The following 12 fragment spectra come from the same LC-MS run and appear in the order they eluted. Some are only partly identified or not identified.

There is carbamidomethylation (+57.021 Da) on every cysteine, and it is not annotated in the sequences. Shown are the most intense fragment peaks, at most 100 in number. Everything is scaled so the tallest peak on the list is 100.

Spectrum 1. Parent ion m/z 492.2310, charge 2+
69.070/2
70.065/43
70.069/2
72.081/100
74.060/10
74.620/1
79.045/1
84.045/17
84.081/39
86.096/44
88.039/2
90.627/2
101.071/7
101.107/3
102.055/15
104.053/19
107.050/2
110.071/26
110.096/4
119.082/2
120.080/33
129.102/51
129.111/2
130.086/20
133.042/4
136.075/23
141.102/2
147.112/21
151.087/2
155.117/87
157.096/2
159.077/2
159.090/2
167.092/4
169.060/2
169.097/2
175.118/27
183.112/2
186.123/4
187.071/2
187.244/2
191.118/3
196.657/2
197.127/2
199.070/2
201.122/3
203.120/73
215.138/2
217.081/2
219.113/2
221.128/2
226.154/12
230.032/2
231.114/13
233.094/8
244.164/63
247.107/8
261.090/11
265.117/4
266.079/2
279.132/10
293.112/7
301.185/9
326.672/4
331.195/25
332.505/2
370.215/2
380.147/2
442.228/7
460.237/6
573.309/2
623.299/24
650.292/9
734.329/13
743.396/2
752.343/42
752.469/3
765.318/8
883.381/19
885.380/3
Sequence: VMEYESPK picked at isotope +1
Confidence: secure, 99%
Next best: none
Modifications: none
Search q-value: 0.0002
Peak identities: V immonium = 72.081 | a2 = 203.120 | y2 = 244.164 | y1-H2O = 129.102 | P immonium = 70.065 | y6 = 752.343 | K-NH3 immonium = 84.081 | y3 = 331.195 | y5 = 623.299 | Y immonium = 136.075 | y1 = 147.112 | y1-NH3 = 130.086 | M immonium = 104.053 | y7 = 883.381 | E-H2O immonium = 84.045 | E immonium = 102.055 | b2 = 231.114 | y6-H2O = 734.329 | y2-H2O = 226.154 | internal ME = 261.090 | internal ME-CO = 233.094 | internal EY = 293.112 | y4-H2O = 442.228 | y4 = 460.237 | internal EY-CO = 265.117 | K immonium = 101.107 | internal ES = 217.081 | internal ES-H2O = 199.070

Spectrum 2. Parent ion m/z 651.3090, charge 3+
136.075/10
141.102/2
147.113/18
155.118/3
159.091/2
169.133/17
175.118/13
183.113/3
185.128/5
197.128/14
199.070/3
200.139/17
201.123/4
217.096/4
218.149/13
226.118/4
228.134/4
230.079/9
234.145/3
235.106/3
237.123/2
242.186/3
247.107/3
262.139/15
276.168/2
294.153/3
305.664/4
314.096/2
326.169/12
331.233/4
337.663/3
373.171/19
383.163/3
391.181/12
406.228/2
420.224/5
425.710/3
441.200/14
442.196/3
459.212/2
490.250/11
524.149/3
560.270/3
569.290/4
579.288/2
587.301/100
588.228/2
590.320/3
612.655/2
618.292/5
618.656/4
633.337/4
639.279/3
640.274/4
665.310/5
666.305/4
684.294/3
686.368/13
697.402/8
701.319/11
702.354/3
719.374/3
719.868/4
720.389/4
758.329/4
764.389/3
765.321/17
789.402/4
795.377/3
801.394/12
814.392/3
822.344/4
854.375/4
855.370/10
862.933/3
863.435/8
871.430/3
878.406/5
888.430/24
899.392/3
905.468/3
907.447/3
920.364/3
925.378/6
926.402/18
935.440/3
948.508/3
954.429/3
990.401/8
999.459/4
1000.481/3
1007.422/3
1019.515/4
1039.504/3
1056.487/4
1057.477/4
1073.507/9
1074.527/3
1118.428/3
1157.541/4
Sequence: LKDTCM(ox)IGQSDVPVEDK picked at isotope +1
Confidence: secure, 99%
Next best: none
Modifications: oxidation on M6
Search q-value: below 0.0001
Peak identities: y5 = 587.301 | y8 = 888.430 | y3-H2O = 373.171 | y1 = 147.113 | b6 = 765.321 | internal VP-CO = 169.133 | y2 = 262.139 | internal VP = 197.128 | y6 = 686.368 | y7 = 801.394 | internal PVE = 326.169 | y3 = 391.181 | y4 = 490.250 | y15^2 = 855.370 | y10 = 1073.507 | b5 = 618.292 | b7 = 878.406 | y9-NH3 = 999.459 | y5-H2O = 569.290 | y10-NH3 = 1056.487 | b2 = 242.186 | b8 = 935.440 | b8-CH4SO = 871.430 | b6^2 = 383.163 | internal DTCM(ox) = 524.149 | y5^2 = 294.153 | b8-H2O^2 = 459.212

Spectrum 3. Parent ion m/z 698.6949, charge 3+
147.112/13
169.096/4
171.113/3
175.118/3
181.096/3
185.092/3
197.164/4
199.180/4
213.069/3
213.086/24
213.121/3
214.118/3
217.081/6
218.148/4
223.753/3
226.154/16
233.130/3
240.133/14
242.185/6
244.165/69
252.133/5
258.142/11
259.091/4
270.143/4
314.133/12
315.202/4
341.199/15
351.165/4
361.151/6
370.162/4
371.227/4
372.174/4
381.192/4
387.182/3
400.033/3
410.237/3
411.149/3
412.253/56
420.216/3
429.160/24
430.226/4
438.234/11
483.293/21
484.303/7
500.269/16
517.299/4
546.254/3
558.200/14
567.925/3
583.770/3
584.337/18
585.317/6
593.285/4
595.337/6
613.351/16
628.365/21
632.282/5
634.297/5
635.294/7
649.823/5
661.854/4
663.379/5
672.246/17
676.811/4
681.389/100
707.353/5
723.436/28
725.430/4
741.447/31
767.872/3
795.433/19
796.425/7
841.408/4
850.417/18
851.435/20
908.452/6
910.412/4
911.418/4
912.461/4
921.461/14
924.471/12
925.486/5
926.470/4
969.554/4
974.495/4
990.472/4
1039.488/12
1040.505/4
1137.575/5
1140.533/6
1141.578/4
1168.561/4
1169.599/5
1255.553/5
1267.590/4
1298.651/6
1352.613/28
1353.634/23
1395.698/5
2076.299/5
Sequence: KEELKIPDTDENPTAPAPK picked at isotope +1
Confidence: secure, 99%
Next best: none
Modifications: none
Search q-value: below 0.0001
Peak identities: y7 = 681.389 | y2 = 244.165 | y4 = 412.253 | b6 = 741.447 | b6-H2O = 723.436 | y13 = 1352.613 | internal PDTD = 429.160 | internal PD = 213.086 | b5 = 628.365 | y5 = 483.293 | y8 = 795.433 | y6 = 584.337 | internal PDTDEN = 672.246 | y2-H2O = 226.154 | b4 = 500.269 | y7^2 = 341.199 | internal PDTDE = 558.200 | b2-H2O = 240.133 | y1 = 147.112 | y9 = 924.471 | y10 = 1039.488 | internal PDT = 314.133 | b2 = 258.142 | internal PTAPA = 438.234 | b11 = 1298.651 | internal DT = 217.081 | internal LK = 242.185 | y11 = 1140.533 | internal PTA-H2O = 252.133 | y7-H2O = 663.379 | b11^2 = 649.823 | y12 = 1255.553 | b10 = 1169.599 | y3 = 315.202 | internal EE = 259.091 | b15^2 = 841.408 | b6^2 = 371.227 | internal AP = 169.096 | internal PTA = 270.143 | internal EEL = 372.174 | y13^2 = 676.811 | b3-NH3 = 370.162 | b3-H2O^2 = 185.092 | b3 = 387.182

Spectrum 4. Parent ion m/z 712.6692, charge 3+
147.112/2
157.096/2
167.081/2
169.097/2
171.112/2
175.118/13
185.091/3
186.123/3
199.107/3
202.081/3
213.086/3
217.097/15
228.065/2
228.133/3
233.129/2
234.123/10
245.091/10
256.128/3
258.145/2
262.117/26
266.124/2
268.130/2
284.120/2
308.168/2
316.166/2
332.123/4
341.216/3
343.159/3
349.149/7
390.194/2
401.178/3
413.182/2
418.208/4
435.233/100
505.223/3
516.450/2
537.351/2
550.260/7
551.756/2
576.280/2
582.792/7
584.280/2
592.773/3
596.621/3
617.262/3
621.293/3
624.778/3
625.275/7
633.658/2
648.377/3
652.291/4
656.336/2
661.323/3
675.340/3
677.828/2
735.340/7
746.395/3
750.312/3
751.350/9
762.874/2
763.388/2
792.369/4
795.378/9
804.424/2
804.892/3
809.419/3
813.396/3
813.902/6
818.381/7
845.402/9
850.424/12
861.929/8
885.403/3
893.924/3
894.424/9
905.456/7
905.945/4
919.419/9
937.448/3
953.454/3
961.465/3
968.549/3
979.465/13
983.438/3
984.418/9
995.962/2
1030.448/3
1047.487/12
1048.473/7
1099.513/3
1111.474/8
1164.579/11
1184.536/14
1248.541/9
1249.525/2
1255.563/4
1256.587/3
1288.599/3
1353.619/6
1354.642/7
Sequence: FNSPTGLGIHQTM(ox)NADPYR picked at isotope +1
Confidence: secure, 99%
Next best: none
Modifications: oxidation on M13
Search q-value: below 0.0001
Peak identities: y3 = 435.233 | b2 = 262.117 | y10-CH4SO = 1184.536 | y1 = 175.118 | y9-CH4SO = 1047.487 | b2-NH3 = 245.091 | a2 = 234.123 | y16^2+i = 894.424 | y15^2 = 845.402 | y10 = 1248.541 | y8-CH4SO = 919.419 | y16-CH4SO^2 = 861.929 | y9 = 1111.474 | y6 = 735.340 | y7-CH4SO = 818.381 | b3 = 349.149 | y10^2+i = 625.275 | y12-CH4SO = 1354.642 | y4 = 550.260 | b3-NH3 = 332.123 | y3-NH3 = 418.208 | y16^2 = 893.924 | internal PT = 199.107 | y5 = 621.293 | y17^2 = 937.448 | internal GLGI = 341.216 | y10-CH4SO^2 = 592.773 | internal GLG = 228.133 | internal PTG = 256.128 | internal NS = 202.081 | y10^2 = 624.778 | internal DP = 213.086 | internal SP = 185.091 | internal SPTG = 343.159 | internal GIH = 308.168 | internal SP-CO = 157.096 | internal HQ = 266.124 | internal GL = 171.112 | internal SP-H2O = 167.081

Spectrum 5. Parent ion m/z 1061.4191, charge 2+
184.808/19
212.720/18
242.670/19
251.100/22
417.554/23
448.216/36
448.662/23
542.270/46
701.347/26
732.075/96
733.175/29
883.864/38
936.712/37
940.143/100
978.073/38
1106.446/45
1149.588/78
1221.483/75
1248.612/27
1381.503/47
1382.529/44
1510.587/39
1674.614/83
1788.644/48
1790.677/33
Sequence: GFKDYECDCTSTDFYGR picked at isotope +1
Confidence: probable, 90%
Next best: none
Modifications: only the fixed ones
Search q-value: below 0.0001
Peak identities: y10 = 1221.483 | y14 = 1788.644 | y11 = 1381.503 | y4 = 542.270 | y9 = 1106.446 | b4 = 448.216

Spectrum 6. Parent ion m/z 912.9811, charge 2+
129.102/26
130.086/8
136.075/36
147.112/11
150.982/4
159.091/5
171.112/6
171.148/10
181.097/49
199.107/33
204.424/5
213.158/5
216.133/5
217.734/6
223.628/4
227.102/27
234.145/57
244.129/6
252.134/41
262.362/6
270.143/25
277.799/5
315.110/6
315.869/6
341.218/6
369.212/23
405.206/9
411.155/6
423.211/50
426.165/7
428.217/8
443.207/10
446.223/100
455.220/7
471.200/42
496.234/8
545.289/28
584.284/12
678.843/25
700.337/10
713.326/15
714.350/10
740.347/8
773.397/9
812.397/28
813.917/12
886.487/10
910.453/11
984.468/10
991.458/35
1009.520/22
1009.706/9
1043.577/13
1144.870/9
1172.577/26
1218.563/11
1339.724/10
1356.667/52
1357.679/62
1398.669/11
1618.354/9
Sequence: VVPTAPGCGVIEVVPDSK picked at isotope +1
Confidence: probable, 90%
Next best: none
Modifications: only the fixed ones
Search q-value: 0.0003
Peak identities: y4 = 446.223 | y13+i = 1357.679 | y2 = 234.145 | y13 = 1356.667 | internal PGCGV = 471.200 | internal PTA-H2O = 252.134 | y5 = 545.289 | y1-H2O = 129.102 | y13^2 = 678.843 | internal PTA = 270.143 | internal VPTA = 369.212 | internal PGCGVI = 584.284 | y1 = 147.112 | y8 = 886.487 | a2 = 171.148 | y14^2 = 714.350 | y7 = 773.397 | y1-NH3 = 130.086 | y4-H2O = 428.217 | internal PGC = 315.110 | y2-H2O = 216.133

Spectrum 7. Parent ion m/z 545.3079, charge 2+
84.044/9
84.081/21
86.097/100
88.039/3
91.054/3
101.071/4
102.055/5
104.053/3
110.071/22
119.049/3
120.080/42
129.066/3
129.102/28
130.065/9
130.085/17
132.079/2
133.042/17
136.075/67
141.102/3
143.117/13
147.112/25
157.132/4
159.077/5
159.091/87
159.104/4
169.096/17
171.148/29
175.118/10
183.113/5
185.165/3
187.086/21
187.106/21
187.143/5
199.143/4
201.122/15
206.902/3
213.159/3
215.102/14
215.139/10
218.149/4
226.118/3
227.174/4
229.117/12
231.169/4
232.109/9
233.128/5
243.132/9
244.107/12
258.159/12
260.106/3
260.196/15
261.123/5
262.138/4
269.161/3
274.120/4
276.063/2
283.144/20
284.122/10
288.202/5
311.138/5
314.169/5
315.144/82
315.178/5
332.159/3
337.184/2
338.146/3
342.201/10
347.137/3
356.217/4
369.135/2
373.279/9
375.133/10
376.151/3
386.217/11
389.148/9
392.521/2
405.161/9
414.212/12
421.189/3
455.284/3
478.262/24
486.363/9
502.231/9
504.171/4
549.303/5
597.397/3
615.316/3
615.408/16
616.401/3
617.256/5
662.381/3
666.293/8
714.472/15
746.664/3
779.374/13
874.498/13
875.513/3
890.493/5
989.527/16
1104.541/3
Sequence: VDCVELLLK picked at isotope +1
Confidence: secure, 99%
Next best: none
Modifications: only the fixed ones
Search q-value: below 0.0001
Peak identities: L/I immonium = 86.097 | y1-H2O = 129.102 | y1 = 147.112 | a2 = 187.106 | K-NH3 immonium = 84.081 | C(cam) immonium = 133.042 | y1-NH3 = 130.085 | y5 = 615.408 | y8 = 989.527 | y2 = 260.196 | y6 = 714.472 | b2 = 215.102 | y7 = 874.498 | b3 = 375.133 | internal VEL = 342.201 | internal CVEL = 502.231 | y4 = 486.363 | internal CVE = 389.148 | y3 = 373.279 | E-H2O immonium = 84.044 | E immonium = 102.055 | internal DCVE = 504.171 | internal ELL = 356.217 | D immonium = 88.039 | internal VELL = 455.284 | a3 = 347.137 | y5-H2O = 597.397

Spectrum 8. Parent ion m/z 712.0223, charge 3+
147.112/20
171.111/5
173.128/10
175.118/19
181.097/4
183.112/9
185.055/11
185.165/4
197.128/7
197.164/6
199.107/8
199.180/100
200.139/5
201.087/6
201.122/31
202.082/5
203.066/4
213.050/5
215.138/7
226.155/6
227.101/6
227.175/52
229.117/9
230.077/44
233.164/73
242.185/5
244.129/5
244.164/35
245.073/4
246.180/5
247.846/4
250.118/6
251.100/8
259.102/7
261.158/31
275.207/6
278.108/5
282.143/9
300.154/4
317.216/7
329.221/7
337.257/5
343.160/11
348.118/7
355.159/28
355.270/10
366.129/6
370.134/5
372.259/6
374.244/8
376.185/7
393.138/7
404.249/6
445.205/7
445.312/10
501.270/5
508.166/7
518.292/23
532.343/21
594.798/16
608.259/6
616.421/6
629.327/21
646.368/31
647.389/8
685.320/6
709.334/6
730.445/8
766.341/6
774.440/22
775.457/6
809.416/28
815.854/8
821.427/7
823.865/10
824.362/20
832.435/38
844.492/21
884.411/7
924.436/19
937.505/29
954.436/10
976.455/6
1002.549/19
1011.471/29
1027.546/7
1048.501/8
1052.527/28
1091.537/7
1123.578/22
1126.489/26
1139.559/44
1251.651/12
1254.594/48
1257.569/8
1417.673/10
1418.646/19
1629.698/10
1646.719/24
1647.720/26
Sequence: none found

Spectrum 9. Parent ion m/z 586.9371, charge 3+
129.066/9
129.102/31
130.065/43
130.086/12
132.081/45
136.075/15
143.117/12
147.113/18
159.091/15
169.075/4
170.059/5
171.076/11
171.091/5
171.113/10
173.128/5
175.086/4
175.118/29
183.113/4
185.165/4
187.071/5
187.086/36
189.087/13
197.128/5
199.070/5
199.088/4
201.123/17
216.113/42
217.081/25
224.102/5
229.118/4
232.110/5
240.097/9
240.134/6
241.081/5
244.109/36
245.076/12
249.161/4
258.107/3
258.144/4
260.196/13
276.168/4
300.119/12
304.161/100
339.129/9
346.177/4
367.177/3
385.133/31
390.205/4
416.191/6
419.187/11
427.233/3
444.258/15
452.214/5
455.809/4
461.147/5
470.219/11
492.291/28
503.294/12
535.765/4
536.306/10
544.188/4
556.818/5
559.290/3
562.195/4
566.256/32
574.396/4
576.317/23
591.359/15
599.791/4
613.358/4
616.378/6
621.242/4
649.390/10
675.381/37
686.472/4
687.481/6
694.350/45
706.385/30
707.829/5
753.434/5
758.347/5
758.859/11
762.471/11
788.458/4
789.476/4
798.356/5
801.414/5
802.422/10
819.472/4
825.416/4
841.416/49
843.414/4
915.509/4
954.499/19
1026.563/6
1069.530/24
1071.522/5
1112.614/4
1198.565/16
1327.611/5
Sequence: unknown

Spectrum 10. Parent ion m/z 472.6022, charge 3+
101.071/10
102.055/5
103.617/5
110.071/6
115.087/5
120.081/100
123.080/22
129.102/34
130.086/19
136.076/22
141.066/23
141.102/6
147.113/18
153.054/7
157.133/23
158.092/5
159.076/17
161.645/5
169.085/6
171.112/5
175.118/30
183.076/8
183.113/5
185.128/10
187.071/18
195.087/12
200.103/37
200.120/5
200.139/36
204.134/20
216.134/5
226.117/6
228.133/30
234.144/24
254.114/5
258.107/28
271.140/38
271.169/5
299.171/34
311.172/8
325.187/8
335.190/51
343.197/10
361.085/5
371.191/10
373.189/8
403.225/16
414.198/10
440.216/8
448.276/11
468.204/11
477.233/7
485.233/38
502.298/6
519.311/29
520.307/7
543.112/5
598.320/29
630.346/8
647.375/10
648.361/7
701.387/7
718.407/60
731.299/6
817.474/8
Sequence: ADAINIVAQAITSK picked at isotope +1
Confidence: secure, 99%
Next best: none
Modifications: none
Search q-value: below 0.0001
Peak identities: y7 = 718.407 | y3 = 335.190 | b5 = 485.233 | internal AQA = 271.140 | internal AIN = 299.171 | y1-H2O = 129.102 | y5 = 519.311 | b6 = 598.320 | b3 = 258.107 | y2 = 234.144 | y1-NH3 = 130.086 | y1 = 147.113 | b2 = 187.071 | a2 = 159.076 | y4 = 448.276 | b5-NH3 = 468.204 | y6 = 647.375 | a4 = 343.197 | Q immonium = 101.071 | b4 = 371.191 | internal DAIN = 414.198 | y6-NH3 = 630.346 | y8 = 817.474 | y7-NH3 = 701.387 | y2-H2O = 216.134

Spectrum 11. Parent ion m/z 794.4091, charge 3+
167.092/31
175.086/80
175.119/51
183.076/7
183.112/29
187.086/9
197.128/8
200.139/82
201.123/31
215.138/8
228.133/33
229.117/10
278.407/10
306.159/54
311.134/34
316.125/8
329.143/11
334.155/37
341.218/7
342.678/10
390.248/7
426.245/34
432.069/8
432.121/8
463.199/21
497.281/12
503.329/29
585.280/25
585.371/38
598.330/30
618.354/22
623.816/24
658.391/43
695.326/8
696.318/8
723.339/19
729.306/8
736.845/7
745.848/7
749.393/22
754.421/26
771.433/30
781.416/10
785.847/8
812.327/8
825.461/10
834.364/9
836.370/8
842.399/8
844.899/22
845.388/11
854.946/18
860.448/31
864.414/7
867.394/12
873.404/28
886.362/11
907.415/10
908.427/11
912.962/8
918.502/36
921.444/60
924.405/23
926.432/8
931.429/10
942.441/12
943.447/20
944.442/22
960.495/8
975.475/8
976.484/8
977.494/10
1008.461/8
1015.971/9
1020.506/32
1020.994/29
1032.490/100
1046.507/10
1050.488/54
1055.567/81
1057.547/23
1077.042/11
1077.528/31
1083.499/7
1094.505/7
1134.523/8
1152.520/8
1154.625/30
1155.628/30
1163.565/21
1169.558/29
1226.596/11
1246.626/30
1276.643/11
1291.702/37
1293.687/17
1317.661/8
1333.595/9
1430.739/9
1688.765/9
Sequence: NLLSEDFGNVHVHFGEPLSIR picked at isotope +1
Confidence: secure, 99%
Next best: none
Modifications: none
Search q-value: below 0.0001
Peak identities: a2 = 200.139 | y9 = 1055.567 | y1 = 175.119 | y5 = 585.371 | y11 = 1291.702 | y8 = 918.502 | b2 = 228.133 | y18^2 = 1020.506 | y10+i = 1155.628 | y7 = 771.433 | y10 = 1154.625 | y7-NH3 = 754.421 | b13-NH3^2 = 723.339 | y15^2 = 854.946 | b11 = 1226.596 | y19^2 = 1077.042 | y14^2 = 781.416 | b3 = 341.218

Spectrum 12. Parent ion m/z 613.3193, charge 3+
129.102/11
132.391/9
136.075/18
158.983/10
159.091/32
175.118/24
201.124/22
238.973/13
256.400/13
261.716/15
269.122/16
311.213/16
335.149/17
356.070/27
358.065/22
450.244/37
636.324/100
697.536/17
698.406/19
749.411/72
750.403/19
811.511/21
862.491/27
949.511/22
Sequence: EDM(ox)GIGGVLSLLWFQR picked at isotope +1
Confidence: probable, 90%
Next best: none
Modifications: oxidation on M3
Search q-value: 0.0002
Peak identities: y4 = 636.324 | y5 = 749.411 | y3 = 450.244 | W immonium = 159.091 | y6 = 862.491 | y1 = 175.118 | internal LS = 201.124

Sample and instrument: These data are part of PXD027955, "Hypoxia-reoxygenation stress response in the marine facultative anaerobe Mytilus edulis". The biological material was derived from Mytilus edulis. The sample: material: digestive gland mitochondria; extract: phosphoprotein enrichment; treatment: normoxic control. Protease for the digest: trypsin. Acquisition instrument: Q Exactive.